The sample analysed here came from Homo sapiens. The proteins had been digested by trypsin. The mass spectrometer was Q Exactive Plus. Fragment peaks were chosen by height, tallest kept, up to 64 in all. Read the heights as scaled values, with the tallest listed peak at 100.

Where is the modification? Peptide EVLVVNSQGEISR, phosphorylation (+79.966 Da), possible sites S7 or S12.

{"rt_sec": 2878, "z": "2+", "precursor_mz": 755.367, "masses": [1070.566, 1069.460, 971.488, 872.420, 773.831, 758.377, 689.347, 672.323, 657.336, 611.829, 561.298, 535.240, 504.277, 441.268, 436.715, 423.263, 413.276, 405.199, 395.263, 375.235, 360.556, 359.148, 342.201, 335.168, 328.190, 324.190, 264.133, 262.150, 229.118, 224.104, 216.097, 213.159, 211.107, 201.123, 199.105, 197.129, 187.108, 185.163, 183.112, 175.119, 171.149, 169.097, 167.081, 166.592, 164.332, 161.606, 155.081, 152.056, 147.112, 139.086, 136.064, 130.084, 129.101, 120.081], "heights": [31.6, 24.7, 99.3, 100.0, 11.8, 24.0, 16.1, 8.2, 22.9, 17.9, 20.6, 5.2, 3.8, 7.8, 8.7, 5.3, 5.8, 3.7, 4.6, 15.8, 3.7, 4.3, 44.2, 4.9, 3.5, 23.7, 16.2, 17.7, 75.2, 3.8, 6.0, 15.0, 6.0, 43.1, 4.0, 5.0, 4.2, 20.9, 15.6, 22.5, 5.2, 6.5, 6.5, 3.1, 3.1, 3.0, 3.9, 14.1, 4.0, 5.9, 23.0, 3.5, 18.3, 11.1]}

The site that agrees with y2 at 262.150, y5 at 561.298 and y6 at 689.347 is S7 and not S12. Answer: S7 (EVLVVNS(ph)QGEISR).

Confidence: very high, 99%
Peaks accounted for: y1 = 175.119; y2 = 262.150; y3 = 375.235; y4 = 504.277; y5 = 561.298; y6 = 689.347; y9 = 1069.460; y9++ = 535.240; b2 = 229.118; b3 = 342.201; b4 = 441.268; y6-NH3 = 672.323; y7-H3PO4 = 758.377; y8-H3PO4 = 872.420; y8-H3PO4++ = 436.715; y9-H3PO4 = 971.488; y10-H3PO4 = 1070.566; b2-H2O = 211.107; b3-H2O = 324.190; b4-H2O = 423.263; a2 = 201.123; a4 = 413.276; int. VL-CO = 185.163; int. VL = 213.159